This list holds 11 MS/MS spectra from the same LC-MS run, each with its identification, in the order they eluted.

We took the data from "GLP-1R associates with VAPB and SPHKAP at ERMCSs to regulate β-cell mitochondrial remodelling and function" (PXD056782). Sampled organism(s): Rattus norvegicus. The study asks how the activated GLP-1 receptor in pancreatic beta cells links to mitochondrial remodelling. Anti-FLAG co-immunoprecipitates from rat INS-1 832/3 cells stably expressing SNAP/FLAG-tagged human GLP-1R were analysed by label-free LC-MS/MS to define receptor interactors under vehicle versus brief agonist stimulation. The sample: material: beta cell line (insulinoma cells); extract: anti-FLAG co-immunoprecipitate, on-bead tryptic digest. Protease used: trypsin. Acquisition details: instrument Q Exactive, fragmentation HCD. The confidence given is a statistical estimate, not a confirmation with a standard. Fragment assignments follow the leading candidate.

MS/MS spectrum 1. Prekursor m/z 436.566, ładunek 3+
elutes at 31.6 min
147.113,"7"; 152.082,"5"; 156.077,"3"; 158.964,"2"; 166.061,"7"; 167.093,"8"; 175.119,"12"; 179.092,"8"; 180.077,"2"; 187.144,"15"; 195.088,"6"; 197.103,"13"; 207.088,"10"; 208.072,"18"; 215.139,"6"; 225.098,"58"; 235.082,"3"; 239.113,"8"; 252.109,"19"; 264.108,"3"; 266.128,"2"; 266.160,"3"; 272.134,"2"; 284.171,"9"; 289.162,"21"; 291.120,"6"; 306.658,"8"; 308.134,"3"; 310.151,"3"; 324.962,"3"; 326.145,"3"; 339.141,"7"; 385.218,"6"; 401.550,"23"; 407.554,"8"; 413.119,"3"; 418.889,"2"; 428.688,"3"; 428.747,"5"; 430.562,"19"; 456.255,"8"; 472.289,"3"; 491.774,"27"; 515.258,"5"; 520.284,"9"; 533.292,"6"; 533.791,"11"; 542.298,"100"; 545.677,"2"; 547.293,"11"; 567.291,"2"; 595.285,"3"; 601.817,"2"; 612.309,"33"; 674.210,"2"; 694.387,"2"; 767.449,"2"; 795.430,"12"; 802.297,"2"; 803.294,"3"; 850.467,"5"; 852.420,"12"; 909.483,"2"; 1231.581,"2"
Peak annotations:
175.12: y1 +R
289.16: y2 +N
515.26: y4 +PE
612.31: y5 +P
306.66: y5^2
491.77: y8^2 +ITR
542.30: y9^2 +T
407.55: y10^3 +H
225.10: b2 +SH
326.15: b3 +T
567.29: b10^2
272.13: y2-NH3
595.29: y5-NH3
533.29: y9-H2O^2
533.79: y9-NH3^2
601.82: y10-H2O^2
207.09: b2-H2O
308.13: b3-H2O
197.10: a2
430.56: precursor-H2O^3
187.14: internal-TI-CO
215.14: internal-TI
239.11: internal-HT
472.29: internal-TITR
Hits:
  SHTITRPPENR [99%]
Intensity explained: 61% | Bonds covered: 7 of 10 | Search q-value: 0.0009 | Protein: Paternally-expressed gene 3 protein (Peg3, A0A8I5Y6D0) | Measured neutral mass: 1306.676 Da | Order not fixed by the main ion series: I4-R6, P8-E9

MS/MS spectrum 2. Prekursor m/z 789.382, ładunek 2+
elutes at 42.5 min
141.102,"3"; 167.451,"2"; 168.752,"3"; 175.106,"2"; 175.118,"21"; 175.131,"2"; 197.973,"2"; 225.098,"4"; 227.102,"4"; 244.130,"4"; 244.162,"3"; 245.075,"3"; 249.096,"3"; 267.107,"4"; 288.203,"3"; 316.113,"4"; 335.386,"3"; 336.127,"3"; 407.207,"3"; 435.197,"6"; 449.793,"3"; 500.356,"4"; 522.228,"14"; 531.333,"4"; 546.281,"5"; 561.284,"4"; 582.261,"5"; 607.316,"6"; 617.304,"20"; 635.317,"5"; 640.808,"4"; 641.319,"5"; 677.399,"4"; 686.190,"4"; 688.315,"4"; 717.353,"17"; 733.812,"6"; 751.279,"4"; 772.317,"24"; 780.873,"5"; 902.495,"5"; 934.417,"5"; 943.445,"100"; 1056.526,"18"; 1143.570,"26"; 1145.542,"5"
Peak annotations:
175.12: y1 +R
717.35: y6
943.45: y8 +PE
1056.53: y9 +I
1143.57: y10 +S
640.81: y11^2 +H
435.20: b4
522.23: b5 +S
635.32: b6 +I
617.30: b6-H2O
141.10: a2
607.32: a6
780.87: precursor-NH3^2
225.10: internal-HS
227.10: internal-PE
249.10: internal-EH-H2O
267.11: internal-EH
Hits:
  APEHSIPEPTQTDR [90%]
Intensity explained: 67% | Bonds covered: 6 of 13 | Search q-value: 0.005 | Measured neutral mass: 1576.749 Da | Order not fixed by the main ion series: A1-E3, P7-E8, P9-D13

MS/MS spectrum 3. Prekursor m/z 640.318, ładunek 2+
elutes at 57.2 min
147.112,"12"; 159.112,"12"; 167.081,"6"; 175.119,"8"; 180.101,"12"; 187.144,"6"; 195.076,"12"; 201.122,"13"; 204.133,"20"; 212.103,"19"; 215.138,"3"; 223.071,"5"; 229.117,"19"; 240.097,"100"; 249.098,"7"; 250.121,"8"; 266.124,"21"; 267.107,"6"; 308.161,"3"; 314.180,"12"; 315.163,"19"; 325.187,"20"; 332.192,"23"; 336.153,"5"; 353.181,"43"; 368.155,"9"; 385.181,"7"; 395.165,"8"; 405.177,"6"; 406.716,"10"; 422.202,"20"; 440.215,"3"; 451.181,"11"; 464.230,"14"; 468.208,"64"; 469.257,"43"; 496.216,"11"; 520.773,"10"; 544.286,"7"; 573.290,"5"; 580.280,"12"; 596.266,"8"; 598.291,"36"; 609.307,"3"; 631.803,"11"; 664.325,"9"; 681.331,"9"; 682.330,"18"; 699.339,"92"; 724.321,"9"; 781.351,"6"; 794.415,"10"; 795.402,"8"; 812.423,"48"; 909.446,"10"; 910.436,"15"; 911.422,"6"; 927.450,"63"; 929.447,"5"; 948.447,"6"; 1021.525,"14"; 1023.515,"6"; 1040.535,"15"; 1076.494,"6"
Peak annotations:
147.11: y1 +K
204.13: y2 +G
332.19: y3 +Q
598.29: y5 +EH
699.34: y6 +T
812.42: y7 +L
406.72: y7^2
927.45: y8 +D
464.23: y8^2
1040.54: y9 +L
520.77: y9^2
240.10: b2 +[Gln->pyro-Glu]-QQ
353.18: b3 +L
468.21: b4 +D
948.45: b8
1076.49: b9 +Q
314.18: y3-H2O
315.16: y3-NH3
580.28: y5-H2O
681.33: y6-H2O
794.42: y7-H2O
795.40: y7-NH3
909.45: y8-H2O
1023.52: y9-NH3
223.07: b2-NH3
336.15: b3-NH3
451.18: b4-NH3
664.33: b6-H2O
212.10: a2
325.19: a3
440.22: a4
631.80: precursor-NH3^2
187.14: internal-LT-CO
201.12: internal-LD-CO
215.14: internal-LT
229.12: internal-LD
249.10: internal-EH-H2O
266.12: internal-HQ
267.11: internal-EH
368.16: internal-TEH
395.17: internal-EHQ
496.22: internal-TEHQ
Hits:
  [Gln->pyro-Glu]-QQLDLTEHQGK [99%]
Intensity explained: 78% | Bonds covered: 8 of 10 | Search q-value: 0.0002 | Protein: Golgin A3 (Golga3, D3ZLD5) | Measured neutral mass: 1278.621 Da | Order not fixed by the main ion series: Q1-Q2, E7-H8

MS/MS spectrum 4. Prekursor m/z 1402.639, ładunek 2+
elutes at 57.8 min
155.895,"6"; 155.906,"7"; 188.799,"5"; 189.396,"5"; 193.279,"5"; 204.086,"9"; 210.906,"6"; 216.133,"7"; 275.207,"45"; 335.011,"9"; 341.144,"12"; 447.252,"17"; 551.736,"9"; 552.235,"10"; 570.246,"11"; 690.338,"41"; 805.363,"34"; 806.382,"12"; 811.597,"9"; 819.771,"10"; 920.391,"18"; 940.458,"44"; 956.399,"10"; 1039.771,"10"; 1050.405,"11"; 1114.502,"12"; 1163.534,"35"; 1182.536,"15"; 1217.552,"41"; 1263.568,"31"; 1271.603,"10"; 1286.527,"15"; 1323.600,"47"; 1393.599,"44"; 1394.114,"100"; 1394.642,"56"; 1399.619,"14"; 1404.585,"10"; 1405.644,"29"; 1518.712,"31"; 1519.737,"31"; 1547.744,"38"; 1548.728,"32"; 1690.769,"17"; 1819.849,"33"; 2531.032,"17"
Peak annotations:
275.21: y2 +KK
447.25: y4 +GD
690.34: y6 +NE
805.36: y7 +D
920.39: y8 +D
1263.57: y11 +TLE
1405.64: y13 +AA
1518.71: y14 +I
1690.77: y16 +GD
1217.55: y24^2
1323.60: y26^2 +PD
570.25: b7
1114.50: b12
1286.53: b14 +GD
1399.62: b15 +I
552.24: b7-H2O
1394.11: precursor-NH3^2
341.14: internal-PDAG
Hits:
  GTPDAGAASEEKGDIAATLEDDNEGDKK [90%]
Intensity explained: 51% | Bonds covered: 12 of 27 | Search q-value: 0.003 | Measured neutral mass: 2803.263 Da | Order not fixed by the main ion series: G1-T2, P3-D4, A5-A7, A8-K12, G13-D14, T18-E20, N23-E24, G25-D26

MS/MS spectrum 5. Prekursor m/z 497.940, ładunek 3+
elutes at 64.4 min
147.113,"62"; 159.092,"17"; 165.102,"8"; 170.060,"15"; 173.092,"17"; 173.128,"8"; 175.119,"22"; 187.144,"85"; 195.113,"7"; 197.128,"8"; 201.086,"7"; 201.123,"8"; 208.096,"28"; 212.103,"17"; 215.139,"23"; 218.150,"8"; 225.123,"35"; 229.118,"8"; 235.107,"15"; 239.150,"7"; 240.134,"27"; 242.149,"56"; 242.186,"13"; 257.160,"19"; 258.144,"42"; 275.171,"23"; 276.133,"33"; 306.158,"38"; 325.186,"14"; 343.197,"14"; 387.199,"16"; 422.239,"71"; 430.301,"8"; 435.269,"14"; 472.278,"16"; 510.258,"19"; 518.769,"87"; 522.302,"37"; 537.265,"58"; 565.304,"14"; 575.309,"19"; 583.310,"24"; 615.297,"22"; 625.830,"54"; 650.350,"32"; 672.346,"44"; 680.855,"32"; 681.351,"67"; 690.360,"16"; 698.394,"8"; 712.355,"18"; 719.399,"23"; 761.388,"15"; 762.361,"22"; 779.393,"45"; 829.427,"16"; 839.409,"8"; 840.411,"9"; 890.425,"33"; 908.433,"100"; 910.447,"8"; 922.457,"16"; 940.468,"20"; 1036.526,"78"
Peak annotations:
147.11: y1 +K
275.17: y2 +Q
422.24: y3 +F
537.27: y4 +D
650.35: y5 +L
779.39: y6 +E
908.43: y7 +E
1036.53: y8 +K
518.77: y8^2
575.31: y9^2 +L
625.83: y10^2 +T
242.15: b2 +LQ
343.20: b3 +T
257.16: y2-H2O
258.14: y2-NH3
761.39: y6-H2O
762.36: y6-NH3
890.43: y7-H2O
510.26: y8-NH3^2
680.86: y11-H2O^2
681.35: y11-NH3^2
225.12: b2-NH3
325.19: b3-H2O
187.14: internal-TL-CO
197.13: internal-TL-H2O
201.12: internal-LD-CO
215.14: internal-TL
229.12: internal-LD
242.19: internal-LK
276.13: internal-FQ
472.28: internal-TLKE
Hits:
  LQTLKEELDFQK [99%]
Intensity explained: 68% | Bonds covered: 10 of 11 | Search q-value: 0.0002 | Measured neutral mass: 1490.798 Da | Order not fixed by the main ion series: L1-Q2

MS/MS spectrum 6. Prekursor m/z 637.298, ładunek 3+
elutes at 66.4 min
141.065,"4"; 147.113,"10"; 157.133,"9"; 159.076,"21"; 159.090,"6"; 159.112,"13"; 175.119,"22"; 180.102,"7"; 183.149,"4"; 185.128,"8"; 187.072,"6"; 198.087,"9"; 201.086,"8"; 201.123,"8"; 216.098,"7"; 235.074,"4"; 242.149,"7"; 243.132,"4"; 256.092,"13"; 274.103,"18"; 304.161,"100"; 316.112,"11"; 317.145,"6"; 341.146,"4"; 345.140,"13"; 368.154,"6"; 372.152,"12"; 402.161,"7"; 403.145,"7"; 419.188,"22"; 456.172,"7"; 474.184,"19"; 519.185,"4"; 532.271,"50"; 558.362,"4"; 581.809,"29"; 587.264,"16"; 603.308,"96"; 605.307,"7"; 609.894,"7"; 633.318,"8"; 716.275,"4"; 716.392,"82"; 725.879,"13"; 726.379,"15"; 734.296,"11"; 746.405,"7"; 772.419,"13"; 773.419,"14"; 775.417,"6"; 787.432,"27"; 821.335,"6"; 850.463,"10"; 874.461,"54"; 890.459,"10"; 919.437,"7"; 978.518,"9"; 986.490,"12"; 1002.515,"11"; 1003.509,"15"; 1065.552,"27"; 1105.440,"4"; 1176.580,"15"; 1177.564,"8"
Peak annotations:
175.12: y1 +R
304.16: y2 +E
419.19: y3 +D
532.27: y4 +L
603.31: y5 +A
716.39: y6 +L
787.43: y7 +A
874.46: y8 +S
1002.52: y9 +Q
1176.58: y11 +SS
159.08: b2 +AS
274.10: b3 +D
345.14: b4 +A
474.18: b5 +E
587.26: b6 +I
734.30: b7 +M[Oxidation]
821.34: b8 +S
402.16: y3-NH3
141.07: b2-H2O
256.09: b3-H2O
456.17: b5-H2O
1105.44: b11-H2O
317.15: a4
157.13: internal-AL-CO
185.13: internal-AL
187.07: internal-DA
198.09: internal-SQ-H2O
201.09: internal-AE
216.10: internal-SQ
235.07: internal-M[Oxidation]S
243.13: internal-EI
316.11: internal-DAE
403.15: internal-SDAE
Hits:
  ASDAEIM[Oxidation]SSQSALALDER [99%]
Intensity explained: 69% | Bonds covered: 16 of 17 | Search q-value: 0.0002 | Protein: Microtubule-associated protein 1B (Map1b, P15205) | Measured neutral mass: 1908.872 Da | Order not fixed by the main ion series: A1-S2

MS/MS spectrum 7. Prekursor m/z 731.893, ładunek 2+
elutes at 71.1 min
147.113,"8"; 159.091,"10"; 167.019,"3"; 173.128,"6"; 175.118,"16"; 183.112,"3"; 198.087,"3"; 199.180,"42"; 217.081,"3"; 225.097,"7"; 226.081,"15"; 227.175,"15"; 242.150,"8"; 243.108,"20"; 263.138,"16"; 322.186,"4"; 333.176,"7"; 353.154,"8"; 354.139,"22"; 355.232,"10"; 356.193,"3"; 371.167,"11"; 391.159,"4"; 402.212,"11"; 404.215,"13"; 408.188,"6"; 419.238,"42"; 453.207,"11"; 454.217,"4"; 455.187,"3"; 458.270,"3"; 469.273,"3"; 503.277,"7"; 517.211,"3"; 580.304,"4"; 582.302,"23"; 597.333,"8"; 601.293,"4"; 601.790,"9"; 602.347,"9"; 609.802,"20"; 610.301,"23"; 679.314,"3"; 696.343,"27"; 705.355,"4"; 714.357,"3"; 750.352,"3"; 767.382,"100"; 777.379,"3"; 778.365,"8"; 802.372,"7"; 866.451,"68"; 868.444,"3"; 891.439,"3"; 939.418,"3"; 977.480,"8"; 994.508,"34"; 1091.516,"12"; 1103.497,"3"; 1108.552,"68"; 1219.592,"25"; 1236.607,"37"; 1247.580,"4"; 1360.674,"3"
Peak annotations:
175.12: y1 +R
322.19: y2 +F
419.24: y3 +P
582.30: y4 +Y
696.34: y5 +N
767.38: y6 +A
866.45: y7 +V
994.51: y8 +Q
1108.55: y9 +N
1236.61: y10 +Q
227.18: b2 +LI
355.23: b3 +Q
469.27: b4 +N
597.33: b5 +Q
402.21: y3-NH3
679.31: y5-NH3
750.35: y6-NH3
977.48: y8-NH3
1091.52: y9-NH3
1219.59: y10-NH3
580.30: b5-NH3
199.18: a2
242.15: internal-IQ
243.11: internal-QN
356.19: internal-IQN
371.17: internal-QNQ
408.19: internal-YPF
Hits:
  LIQNQVANYPFR [99%]
Intensity explained: 70% | Bonds covered: 10 of 11 | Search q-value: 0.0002 | Measured neutral mass: 1461.771 Da | Order not fixed by the main ion series: none

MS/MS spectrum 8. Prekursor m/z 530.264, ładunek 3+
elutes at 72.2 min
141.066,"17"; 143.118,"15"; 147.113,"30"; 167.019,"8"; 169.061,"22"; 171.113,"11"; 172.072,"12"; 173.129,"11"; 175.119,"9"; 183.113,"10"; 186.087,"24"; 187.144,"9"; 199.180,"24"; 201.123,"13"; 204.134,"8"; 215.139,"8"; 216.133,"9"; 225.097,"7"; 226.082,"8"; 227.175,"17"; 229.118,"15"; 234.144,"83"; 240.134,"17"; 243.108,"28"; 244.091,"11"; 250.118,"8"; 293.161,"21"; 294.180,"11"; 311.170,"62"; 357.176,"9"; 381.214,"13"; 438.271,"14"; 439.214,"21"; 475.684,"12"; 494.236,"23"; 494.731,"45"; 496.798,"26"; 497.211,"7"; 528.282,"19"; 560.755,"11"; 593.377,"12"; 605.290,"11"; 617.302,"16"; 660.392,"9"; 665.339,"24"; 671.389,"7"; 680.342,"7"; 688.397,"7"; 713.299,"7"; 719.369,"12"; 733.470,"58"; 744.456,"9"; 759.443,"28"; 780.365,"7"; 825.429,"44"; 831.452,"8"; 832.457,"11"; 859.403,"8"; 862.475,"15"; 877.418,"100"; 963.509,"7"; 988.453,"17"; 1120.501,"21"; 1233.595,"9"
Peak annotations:
147.11: y1 +K
294.18: y2 +F
381.21: y3 +S
528.28: y4 +F
665.34: y5 +H
780.37: y6 +D
877.42: y7 +P
439.21: y7^2
1120.50: y9 +DQ
560.76: y9^2
1233.60: y10 +L
617.30: y10^2
186.09: b2 +AN
243.11: b3 +G
859.40: y7-H2O
988.45: y8-NH3
494.24: y8-H2O^2
494.73: y8-NH3^2
169.06: b2-NH3
225.10: b3-H2O
226.08: b3-NH3
357.18: internal-LDQ
497.21: internal-PDHF
Hits:
  ANGILDQPDHFSFK [99%]
Intensity explained: 41% | Bonds covered: 11 of 13 | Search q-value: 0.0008 | Protein: General transcription factor 3C polypeptide 1 (Gtf3c1, Q63505) | Measured neutral mass: 1587.770 Da | Order not fixed by the main ion series: A1-N2, D6-Q7

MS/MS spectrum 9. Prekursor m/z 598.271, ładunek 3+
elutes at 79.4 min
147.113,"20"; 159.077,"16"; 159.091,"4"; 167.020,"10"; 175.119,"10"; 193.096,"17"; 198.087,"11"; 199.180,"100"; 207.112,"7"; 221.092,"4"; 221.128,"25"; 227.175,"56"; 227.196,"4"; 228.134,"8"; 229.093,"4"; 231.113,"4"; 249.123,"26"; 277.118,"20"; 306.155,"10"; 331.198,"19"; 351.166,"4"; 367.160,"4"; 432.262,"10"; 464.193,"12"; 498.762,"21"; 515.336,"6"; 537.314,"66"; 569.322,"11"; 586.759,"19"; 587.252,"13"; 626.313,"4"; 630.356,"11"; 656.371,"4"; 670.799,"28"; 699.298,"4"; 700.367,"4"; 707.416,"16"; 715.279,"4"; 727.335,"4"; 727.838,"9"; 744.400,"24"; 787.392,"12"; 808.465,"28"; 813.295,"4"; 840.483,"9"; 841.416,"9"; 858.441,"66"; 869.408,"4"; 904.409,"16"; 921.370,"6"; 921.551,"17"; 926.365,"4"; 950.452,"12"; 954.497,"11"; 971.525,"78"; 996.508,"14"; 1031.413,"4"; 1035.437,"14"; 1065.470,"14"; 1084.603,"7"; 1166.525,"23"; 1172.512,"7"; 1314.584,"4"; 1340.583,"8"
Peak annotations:
147.11: y1 +K
432.26: y3 +WV
569.32: y4 +H
787.39: y6 +AM[Oxidation]
950.45: y7 +Y
1065.47: y8 +D
1166.53: y9 +T
159.08: b2 +AS
198.09: b3-H2O
159.09: W immonium
Hits:
  ASGYTFTDYAM[Oxidation]HWVK [90%]
Intensity explained: 13% | Bonds covered: 8 of 14 | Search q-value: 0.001 | Measured neutral mass: 1791.791 Da | Order not fixed by the main ion series: A1-S2, G3-F6, A10-M11, W13-V14

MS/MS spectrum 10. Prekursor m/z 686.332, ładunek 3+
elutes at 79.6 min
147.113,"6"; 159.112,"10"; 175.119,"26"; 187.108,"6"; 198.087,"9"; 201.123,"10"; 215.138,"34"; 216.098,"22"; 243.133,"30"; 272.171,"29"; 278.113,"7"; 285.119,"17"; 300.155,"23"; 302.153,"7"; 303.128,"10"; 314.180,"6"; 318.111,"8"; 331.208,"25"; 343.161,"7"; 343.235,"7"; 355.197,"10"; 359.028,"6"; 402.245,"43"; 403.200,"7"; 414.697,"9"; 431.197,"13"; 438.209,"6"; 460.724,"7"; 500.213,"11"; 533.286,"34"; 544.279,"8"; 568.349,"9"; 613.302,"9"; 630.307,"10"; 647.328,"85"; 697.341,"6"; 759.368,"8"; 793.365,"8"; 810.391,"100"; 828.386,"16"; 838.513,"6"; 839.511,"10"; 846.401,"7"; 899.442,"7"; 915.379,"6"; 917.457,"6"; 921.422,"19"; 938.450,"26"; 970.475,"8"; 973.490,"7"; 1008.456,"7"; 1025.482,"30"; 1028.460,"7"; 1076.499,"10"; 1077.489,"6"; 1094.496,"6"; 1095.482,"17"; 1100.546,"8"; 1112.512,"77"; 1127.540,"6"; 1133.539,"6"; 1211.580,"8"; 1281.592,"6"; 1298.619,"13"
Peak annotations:
175.12: y1 +R
331.21: y3 +GV
402.25: y4 +A
533.29: y5 +M
647.33: y6 +N
810.39: y7 +Y
938.45: y8 +Q
1025.48: y9 +S
1112.51: y10 +S
1211.58: y11 +V
1298.62: y12 +S
243.13: b2 +LE
300.16: b3 +G
431.20: b4 +M
544.28: b5 +L
759.37: b7 +SQ
846.40: b8 +S
314.18: y3-NH3
630.31: y6-NH3
793.37: y7-NH3
921.42: y8-NH3
1008.46: y9-NH3
1094.50: y10-H2O
1095.48: y10-NH3
1281.59: y12-NH3
613.30: b6-H2O
828.39: b8-H2O
215.14: a2
403.20: a4
159.11: internal-SV-CO
187.11: internal-SV
198.09: internal-SQ-H2O
201.12: internal-LS
216.10: internal-SQ
278.11: internal-YN
285.12: internal-SQS-H2O
302.15: internal-GML
303.13: internal-SQS
318.11: internal-EGM
Hits:
  LEGMLSQSVSSQYNMAGVR [99%]
Intensity explained: 80% | Bonds covered: 15 of 18 | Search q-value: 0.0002 | Protein: Methylosome subunit pICln (Clns1a, Q04753) | Measured neutral mass: 2055.974 Da | Order not fixed by the main ion series: L1-E2, S6-Q7, G17-V18

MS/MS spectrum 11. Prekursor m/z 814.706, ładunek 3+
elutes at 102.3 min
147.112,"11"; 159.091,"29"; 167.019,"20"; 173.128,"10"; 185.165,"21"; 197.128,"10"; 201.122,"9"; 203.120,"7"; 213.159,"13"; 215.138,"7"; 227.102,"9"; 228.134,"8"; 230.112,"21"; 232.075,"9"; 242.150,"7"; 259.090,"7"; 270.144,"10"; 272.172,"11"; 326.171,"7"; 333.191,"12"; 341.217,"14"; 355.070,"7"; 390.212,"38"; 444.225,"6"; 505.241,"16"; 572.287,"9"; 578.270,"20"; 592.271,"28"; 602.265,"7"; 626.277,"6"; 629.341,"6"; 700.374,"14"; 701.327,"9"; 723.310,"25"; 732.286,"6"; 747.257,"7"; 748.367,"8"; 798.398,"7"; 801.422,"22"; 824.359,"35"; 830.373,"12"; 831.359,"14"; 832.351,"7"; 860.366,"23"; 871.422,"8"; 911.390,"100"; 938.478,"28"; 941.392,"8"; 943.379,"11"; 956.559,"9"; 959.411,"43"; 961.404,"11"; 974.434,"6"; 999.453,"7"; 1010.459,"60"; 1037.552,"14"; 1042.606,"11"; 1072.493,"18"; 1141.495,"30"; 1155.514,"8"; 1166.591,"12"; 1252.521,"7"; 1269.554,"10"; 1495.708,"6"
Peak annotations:
147.11: y1 +K
333.19: y2 +W
390.21: y3 +G
505.24: y4 +D
592.27: y5 +S
723.31: y6 +M
824.36: y7 +T
911.39: y8 +S
1010.46: y9 +V
1141.50: y10 +M
1269.55: y11 +Q
213.16: b2 +VL
341.22: b3 +Q
444.23: b4 +C
572.29: b5 +Q
701.33: b6 +E
830.37: b7 +E
959.41: b8 +E
1072.49: b9 +L
1252.52: y11-NH3
626.28: y11-H2O^2
941.39: b8-H2O
185.17: a2
197.13: internal-LT-H2O
215.14: internal-LT
230.11: internal-TQ
232.08: internal-QC
242.15: internal-LQ
259.09: internal-EE
159.09: W immonium
Hits:
  VLQCQEEELTQMVSTMSDGWK [99%]
Intensity explained: 63% | Bonds covered: 19 of 20 | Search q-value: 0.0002 | Measured neutral mass: 2441.096 Da | Order not fixed by the main ion series: V1-L2